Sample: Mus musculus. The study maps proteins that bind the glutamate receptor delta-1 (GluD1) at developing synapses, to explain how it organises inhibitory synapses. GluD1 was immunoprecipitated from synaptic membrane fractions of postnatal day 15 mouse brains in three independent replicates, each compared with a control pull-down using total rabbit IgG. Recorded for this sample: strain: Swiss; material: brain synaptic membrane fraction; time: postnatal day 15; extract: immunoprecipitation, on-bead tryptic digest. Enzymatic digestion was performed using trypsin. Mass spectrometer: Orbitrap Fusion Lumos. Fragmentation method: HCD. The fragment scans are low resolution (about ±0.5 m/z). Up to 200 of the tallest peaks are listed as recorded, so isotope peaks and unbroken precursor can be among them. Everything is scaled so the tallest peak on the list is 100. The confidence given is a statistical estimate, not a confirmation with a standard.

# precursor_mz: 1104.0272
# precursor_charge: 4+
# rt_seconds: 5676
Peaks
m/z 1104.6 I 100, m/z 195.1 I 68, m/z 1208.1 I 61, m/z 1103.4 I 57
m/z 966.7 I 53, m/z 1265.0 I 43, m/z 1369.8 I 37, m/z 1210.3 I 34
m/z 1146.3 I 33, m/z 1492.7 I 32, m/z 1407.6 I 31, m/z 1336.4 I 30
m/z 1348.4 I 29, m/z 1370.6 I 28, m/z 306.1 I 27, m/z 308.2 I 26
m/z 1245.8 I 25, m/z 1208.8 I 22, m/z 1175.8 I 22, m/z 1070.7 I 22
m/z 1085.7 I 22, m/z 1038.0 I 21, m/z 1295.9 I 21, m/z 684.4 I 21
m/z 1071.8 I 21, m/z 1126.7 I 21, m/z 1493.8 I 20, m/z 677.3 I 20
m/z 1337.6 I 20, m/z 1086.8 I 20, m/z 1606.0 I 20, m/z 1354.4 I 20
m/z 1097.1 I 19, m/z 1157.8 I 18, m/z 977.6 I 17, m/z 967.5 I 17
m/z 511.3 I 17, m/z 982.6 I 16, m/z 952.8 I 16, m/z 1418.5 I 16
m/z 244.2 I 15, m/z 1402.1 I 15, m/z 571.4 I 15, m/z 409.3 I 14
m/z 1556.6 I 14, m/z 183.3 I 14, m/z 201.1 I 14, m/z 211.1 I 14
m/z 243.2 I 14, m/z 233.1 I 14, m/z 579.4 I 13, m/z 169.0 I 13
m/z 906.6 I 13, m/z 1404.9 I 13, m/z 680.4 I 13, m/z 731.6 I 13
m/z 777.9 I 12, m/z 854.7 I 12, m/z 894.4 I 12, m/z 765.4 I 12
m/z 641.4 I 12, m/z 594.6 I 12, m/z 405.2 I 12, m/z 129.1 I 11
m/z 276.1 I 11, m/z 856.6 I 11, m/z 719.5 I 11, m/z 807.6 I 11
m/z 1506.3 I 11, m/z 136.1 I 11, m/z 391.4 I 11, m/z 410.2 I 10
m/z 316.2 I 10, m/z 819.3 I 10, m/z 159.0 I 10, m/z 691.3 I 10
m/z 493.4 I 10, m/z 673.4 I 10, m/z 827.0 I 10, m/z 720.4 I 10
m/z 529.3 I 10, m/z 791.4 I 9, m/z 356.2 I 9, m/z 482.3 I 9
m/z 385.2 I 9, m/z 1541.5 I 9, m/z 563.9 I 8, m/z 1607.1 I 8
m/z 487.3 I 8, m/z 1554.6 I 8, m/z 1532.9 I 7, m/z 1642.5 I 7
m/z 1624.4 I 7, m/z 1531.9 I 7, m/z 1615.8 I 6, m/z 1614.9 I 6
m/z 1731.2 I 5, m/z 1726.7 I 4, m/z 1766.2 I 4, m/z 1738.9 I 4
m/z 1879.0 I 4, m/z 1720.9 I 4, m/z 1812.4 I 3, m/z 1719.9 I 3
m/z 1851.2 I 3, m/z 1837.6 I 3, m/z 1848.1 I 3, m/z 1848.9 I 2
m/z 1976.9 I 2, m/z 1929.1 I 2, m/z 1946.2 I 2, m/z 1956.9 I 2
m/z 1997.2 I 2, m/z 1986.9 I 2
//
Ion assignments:
136.1	immonium Y
195.1	b2
211.1	y3^2+
306.1	y2
308.2	b3
409.3	b4
579.4	b6
677.3	b19^3+
680.4	b7
719.5	b8-H2O
731.6	b20^3+
966.7	b18^2+
1070.7	y9
1146.3	b21^2+
1210.3	b22^2+
1348.4	b24^2+
1369.8	y36^3+
1404.9	b25^2+
1492.7	y13
1493.8	y13 isotope
1606.0	y14
1607.1	y14 isotope
1848.1	y16
1848.9	y16 isotope
1976.9	y17-H2O
1997.2	b36^2+
Proposed peptide: GHITGLTGVMEFREDSSNPYVQFEILGTTYSETFGKDMR
Chance of being right: 99%
Mass error: +1.5 ppm
Bonds covered: 17 of 38
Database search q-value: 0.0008